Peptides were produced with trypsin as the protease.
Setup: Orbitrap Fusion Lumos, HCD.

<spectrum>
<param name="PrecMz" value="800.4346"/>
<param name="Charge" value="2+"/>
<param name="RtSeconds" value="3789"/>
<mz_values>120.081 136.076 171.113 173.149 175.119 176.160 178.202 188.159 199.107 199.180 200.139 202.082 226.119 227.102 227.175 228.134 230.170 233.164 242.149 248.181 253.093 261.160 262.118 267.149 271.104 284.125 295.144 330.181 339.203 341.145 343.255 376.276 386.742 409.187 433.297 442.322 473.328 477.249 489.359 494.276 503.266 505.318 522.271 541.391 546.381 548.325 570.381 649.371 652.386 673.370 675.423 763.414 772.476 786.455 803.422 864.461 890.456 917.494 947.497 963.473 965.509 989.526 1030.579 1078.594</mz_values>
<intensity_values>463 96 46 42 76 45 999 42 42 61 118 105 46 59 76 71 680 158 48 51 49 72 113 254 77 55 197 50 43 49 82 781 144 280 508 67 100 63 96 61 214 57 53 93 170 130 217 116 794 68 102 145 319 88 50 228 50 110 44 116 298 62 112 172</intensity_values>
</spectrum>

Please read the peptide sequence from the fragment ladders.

Precursor: m/z 800.4346; charge: 2+; neutral mass: 1598.855 Da.

Series: y; read from: C-terminus; start: water plus a proton (19.018):
y1 376.276: +357.258 = K(+229.16)
y2 433.297: +57.021 = G
y3 548.325: +115.028 = D
y4 649.371: +101.046 = T
y5 763.414: +114.043 = N
y6 864.461: +101.047 = T
y7 965.509: +101.048 = T
y8 1078.594: +113.085 = L/I
End of the y ladder to MH+: 521.27 = a gap that this step does not resolve

With a proton (1.007) as the starting point, the b ladder from the N-terminus reads:
b2 295.144: +294.137 = possibly F + F
b3 409.187: +114.043 = N
b4 522.271: +113.084 = L/I

Partial sequence: [294.137]NLLTTNTDGK(tmt). Leu and Ile weigh the same, so both are written L.

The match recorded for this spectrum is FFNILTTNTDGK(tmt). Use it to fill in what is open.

- FF: calculated 294.137, observed 294.137
The peptide's calculated mass is 1598.851 Da.

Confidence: 0.99
Ion assignments: {"F immonium": 120.081, "tag ion": 230.170, "a2": 267.149, "b2": 295.144, "y1": 376.276, "b3": 409.187, "y2": 433.297, "a4": 494.276, "b4": 522.271, "y3": 548.325, "y4": 649.371, "y5": 763.414, "y6": 864.461, "y7-18": 947.497, "y7": 965.509, "y8": 1078.594}